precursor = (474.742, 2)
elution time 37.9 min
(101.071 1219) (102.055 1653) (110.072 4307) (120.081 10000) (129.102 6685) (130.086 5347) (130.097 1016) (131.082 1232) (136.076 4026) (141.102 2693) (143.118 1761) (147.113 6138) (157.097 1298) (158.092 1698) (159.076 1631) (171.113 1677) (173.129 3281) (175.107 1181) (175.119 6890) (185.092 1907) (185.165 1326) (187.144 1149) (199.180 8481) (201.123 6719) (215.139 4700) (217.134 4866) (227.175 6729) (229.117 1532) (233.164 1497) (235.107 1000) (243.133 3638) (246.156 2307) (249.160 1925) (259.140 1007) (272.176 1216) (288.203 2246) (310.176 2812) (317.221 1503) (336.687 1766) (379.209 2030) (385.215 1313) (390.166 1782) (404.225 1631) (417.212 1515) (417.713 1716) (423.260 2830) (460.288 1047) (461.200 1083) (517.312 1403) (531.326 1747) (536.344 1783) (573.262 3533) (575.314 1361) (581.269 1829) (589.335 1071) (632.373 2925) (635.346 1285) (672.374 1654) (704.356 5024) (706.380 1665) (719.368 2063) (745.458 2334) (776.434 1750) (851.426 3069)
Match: PFSEAELR
Probability correct: 98%
Mods: none; Intensity explained: 22%; Cleavages seen: 5 of 7; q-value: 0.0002; Protein match: FACT complex subunit Ssrp1 (Ssrp, Q05344); Position in protein: 288-295; Taxon: Drosophila melanogaster; Termini: one end was not made by the enzyme; Order not fixed by the main ion series: S3-E4, A5-E6
Fragment assignments: 102.055: imm E; 120.081: imm F; 158.092: y1-NH3; 175.119: y1; 217.134: a2; 288.203: y2; 417.212: y7-H2O++; 461.200: b4; 704.356: y6; 851.426: y7

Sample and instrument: Origin (species): Drosophila melanogaster. The proteins underwent trypsin digestion. Spectra were recorded on Q Exactive using HCD fragmentation.